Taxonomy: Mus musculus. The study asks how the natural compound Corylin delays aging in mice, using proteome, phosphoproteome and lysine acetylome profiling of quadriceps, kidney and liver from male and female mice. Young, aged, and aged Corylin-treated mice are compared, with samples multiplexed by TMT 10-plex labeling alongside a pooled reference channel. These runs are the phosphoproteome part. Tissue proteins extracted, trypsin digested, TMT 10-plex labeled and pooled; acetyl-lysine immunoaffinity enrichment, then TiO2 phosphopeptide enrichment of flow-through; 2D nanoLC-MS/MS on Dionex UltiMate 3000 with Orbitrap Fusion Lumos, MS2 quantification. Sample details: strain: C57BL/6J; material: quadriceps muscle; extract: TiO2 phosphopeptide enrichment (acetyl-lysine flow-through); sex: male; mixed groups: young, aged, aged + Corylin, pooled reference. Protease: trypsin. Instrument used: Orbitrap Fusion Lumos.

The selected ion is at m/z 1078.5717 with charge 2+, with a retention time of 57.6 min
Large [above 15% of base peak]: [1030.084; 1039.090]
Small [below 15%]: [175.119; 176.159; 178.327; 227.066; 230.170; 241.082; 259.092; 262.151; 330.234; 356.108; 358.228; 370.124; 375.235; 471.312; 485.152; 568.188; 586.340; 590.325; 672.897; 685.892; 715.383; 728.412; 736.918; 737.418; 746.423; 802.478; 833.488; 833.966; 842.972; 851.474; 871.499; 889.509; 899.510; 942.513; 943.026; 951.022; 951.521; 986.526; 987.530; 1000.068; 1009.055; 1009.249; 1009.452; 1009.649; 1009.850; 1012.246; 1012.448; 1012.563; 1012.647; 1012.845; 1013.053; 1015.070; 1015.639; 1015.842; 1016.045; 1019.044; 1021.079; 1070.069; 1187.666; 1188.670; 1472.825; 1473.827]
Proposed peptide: (tmt)-QLDEK(tmt)DS(ph)LVSQLSR, near certain
Chemical formula: C83[13C]8H157N22[15N]2O33P
Theoretical neutral mass: 2155.1292 Da
Mass error: -0.1 ppm
Intensity explained: 20%
Source protein: Myosin-1 (Myh1, Q5SX40)
Neutral mass: 2155.129 Da
Order not shown by the fragments: K5-D6, L8-V9, S10-Q11
Interpreted peaks:
ion	m/z
tag ion	230.170
b3	586.340
b1	358.228
y8-H3PO4	871.499
y5	590.325
y11-H3PO4++	736.918
y1	175.119
b6	1187.666
b2	471.312
a1	330.234
y7	802.478
y3	375.235
b4	715.383
y2	262.151
y9-H3PO4 13C	987.530
y9-H3PO4	986.526
y11-H3PO4	1472.825